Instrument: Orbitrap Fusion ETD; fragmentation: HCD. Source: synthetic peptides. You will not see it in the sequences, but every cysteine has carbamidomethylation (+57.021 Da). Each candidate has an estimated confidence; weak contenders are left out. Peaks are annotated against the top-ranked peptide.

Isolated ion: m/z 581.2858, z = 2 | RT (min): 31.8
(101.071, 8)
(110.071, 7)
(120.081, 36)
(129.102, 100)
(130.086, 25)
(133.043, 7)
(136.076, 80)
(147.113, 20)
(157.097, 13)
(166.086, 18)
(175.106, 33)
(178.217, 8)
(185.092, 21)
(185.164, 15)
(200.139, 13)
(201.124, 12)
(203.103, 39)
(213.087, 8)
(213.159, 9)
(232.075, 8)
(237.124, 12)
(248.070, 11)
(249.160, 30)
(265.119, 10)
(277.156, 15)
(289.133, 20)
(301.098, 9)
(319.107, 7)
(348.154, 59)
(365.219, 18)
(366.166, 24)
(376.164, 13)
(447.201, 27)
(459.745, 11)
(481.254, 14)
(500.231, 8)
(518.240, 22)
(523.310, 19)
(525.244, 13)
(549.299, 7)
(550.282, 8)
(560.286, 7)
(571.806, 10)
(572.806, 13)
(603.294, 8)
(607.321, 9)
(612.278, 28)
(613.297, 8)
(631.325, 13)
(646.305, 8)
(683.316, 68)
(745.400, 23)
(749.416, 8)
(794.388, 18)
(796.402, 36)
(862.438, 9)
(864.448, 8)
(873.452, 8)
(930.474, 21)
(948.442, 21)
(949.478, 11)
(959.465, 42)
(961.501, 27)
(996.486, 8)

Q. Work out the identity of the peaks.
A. 120.081 (F immonium) | 133.043 (C(cam) immonium) | 136.076 (Y immonium) | 166.086 (y(1)) | 175.106 (a(2)) | 185.092 (b(2)-H2O) | 200.139 (internal-KA) | 203.103 (b(2)) | 237.124 (y(2)) | 248.070 (internal-SC) | 249.160 (internal-YL-CO) | 265.119 (internal-TY) | 277.156 (internal-YL) | 289.133 (internal-CK) | 301.098 (internal-ASC-H2O) | 319.107 (internal-ASC) | 348.154 (b(3)-H2O) | 365.219 (y(3)) | 366.166 (b(3)) | 376.164 (internal-SCK) | 447.201 (internal-ASCK) | 525.244 (y(4)) | 550.282 (b(5)) | 612.278 (y(5)) | 683.316 (y(6)) | 796.402 (y(7)) | 959.465 (y(8)) | 996.486 (b(9))

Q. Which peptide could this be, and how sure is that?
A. TTYLASCKAF
Reliability: 99%

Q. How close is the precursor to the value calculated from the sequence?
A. Theoretical m/z 581.2841; mass error +3.0 ppm.

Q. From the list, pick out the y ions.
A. y1, y2, y3, y4, y5, y6, y7 and y8.